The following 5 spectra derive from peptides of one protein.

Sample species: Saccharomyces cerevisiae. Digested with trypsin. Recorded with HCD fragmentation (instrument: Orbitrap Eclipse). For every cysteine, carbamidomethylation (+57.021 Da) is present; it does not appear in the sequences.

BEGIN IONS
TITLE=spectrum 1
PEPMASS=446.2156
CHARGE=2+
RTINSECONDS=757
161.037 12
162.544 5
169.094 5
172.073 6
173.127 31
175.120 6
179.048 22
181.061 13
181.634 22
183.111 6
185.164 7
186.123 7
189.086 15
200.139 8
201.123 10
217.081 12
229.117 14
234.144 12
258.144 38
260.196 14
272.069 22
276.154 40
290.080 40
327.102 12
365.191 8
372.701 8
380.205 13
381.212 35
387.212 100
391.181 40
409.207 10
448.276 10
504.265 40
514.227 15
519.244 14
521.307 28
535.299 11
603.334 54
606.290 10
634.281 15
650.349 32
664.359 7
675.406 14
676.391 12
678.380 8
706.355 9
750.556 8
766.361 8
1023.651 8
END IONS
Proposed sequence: CQVIDEK
Confidence in the match: confident
Peaks accounted for: 258.144 (y(2)-H2O), 272.069 (b(2)-NH3), 276.154 (y(2)), 391.181 (y(3)), 504.265 (y(4)), 603.334 (y(5))

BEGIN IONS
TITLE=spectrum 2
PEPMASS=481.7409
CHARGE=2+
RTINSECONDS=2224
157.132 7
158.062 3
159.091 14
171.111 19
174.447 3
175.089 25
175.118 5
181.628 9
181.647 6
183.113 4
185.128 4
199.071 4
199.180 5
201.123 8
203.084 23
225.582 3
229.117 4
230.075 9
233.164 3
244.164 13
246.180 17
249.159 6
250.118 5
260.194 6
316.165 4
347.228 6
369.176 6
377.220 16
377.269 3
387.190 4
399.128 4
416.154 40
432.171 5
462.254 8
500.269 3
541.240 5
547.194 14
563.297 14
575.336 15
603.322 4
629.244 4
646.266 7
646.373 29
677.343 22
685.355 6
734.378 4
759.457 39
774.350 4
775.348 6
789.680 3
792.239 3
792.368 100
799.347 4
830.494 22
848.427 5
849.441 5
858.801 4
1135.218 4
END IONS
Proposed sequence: GLDNWMVK
Confidence in the match: confident
Peaks accounted for: 159.091 (immonium W), 171.111 (b(2)), 246.180 (y(2)), 377.220 (y(3)), 416.154 (int. DNW), 432.171 (int. NWM), 547.194 (int. DNWM), 563.297 (y(4)), 677.343 (y(5)), 774.350 (y(6)-H2O), 775.348 (y(6)-NH3), 792.368 (y(6)), 799.347 (b(7)-NH3)
Probable co-eluting peptide: MALAIDSIK/2 at m/z 481.27, with 203.084 (b(2)), 260.194 (y(2)), 316.165 (b(3)), 347.228 (y(3)), 462.254 (y(4)), 575.336 (y(5)), 646.373 (y(6)), 759.457 (y(7)), 830.494 (y(8))

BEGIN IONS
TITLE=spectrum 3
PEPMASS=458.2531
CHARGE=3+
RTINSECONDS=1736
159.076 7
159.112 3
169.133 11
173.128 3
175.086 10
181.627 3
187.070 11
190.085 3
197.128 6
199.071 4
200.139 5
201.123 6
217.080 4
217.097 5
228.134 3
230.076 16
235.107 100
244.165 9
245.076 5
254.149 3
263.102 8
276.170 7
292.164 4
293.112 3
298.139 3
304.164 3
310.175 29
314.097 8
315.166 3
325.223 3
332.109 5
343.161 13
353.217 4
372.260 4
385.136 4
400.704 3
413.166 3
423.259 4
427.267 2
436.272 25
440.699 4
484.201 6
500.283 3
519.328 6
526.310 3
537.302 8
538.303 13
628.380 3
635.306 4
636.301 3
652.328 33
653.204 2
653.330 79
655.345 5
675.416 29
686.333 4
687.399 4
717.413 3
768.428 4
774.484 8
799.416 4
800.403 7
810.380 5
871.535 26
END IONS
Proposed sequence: ADESVPVGVFKPK
Confidence in the match: confident
Peaks accounted for: 159.076 (a(2)), 187.070 (b(2)), 244.165 (y(2)), 254.149 (int. PVG), 304.164 (int. GVF), 314.097 (int. DES-H2O), 332.109 (int. DES), 353.217 (y(10)^3+), 372.260 (y(3)), 385.136 (b(4)-H2O), 436.272 (y(8)^2+), 484.201 (b(5)-H2O), 500.283 (int. PVGVF), 519.328 (y(4)), 628.380 (int. PVGVFK), 675.416 (y(6)), 774.484 (y(7)), 871.535 (y(8))

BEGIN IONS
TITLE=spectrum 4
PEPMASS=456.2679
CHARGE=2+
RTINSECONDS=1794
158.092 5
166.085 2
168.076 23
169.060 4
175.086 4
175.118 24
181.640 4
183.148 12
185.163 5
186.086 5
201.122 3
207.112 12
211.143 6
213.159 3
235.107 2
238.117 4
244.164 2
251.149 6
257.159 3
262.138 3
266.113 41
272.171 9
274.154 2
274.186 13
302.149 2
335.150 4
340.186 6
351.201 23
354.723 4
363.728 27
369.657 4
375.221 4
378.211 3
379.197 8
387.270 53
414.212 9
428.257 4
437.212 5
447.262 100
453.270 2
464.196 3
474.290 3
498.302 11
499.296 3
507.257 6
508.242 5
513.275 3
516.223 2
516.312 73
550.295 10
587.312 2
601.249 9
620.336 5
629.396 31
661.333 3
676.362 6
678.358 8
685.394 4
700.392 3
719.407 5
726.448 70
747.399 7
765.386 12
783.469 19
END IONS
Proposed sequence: QGPLELVR
Confidence in the match: confident
Peaks accounted for: 158.092 (a(2)), 168.076 (b(2)-H2O), 169.060 (b(2)-NH3), 175.118 (y(1)), 183.148 (int. PL-CO), 185.163 (int. LV-CO), 186.086 (b(2)), 211.143 (int. PL), 213.159 (int. LV), 257.159 (y(2)-NH3), 266.113 (b(3)-NH3), 274.186 (y(2)), 340.186 (int. PLE), 354.723 (y(6)-H2O^2+), 363.728 (y(6)^2+), 378.211 (b(4)-H2O), 379.197 (b(4)-NH3), 387.270 (y(3)), 447.262 (p-H2O^2+), 453.270 (int. PLEL), 498.302 (y(4)-H2O), 507.257 (b(5)-H2O), 508.242 (b(5)-NH3), 516.312 (y(4)), 620.336 (b(6)-H2O), 629.396 (y(5)), 719.407 (b(7)-H2O), 726.448 (y(6)), 783.469 (y(7))

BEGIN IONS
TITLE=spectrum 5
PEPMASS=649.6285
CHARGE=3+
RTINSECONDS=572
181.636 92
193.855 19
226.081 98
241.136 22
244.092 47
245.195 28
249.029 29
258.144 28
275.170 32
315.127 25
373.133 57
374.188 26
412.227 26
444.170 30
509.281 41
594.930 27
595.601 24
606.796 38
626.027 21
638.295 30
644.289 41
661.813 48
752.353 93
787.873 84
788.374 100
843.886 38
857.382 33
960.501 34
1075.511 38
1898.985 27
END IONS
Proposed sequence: [Acetyl]-SNEAYQHDHTVNPHQK
Confidence in the match: confident
Peaks accounted for: 226.081 (b(2)-H2O), 244.092 (b(2)), 258.144 (y(2)-NH3), 275.170 (y(2)), 315.127 (int. NEA), 373.133 (b(3)), 412.227 (y(3)), 444.170 (b(4)), 509.281 (y(4)), 606.796 (y(10)^2+), 661.813 (y(11)-H2O^2+), 752.353 (y(12)^2+), 787.873 (y(13)^2+), 788.374 (y(13)^2+ 13C), 843.886 (y(14)-NH3^2+), 960.501 (y(8))

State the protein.
Phosphatidylinositol 4-kinase LSB6 (LSB6, P42951).

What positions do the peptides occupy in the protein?
SNEAYQHDHTVNPHQK (2-17), ADESVPVGVFKPK (182-194), GLDNWMVK (389-396), QGPLELVR (508-515), CQVIDEK (519-525).

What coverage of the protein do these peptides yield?
The peptides cover 52 of the 607 residues, i.e. 9%.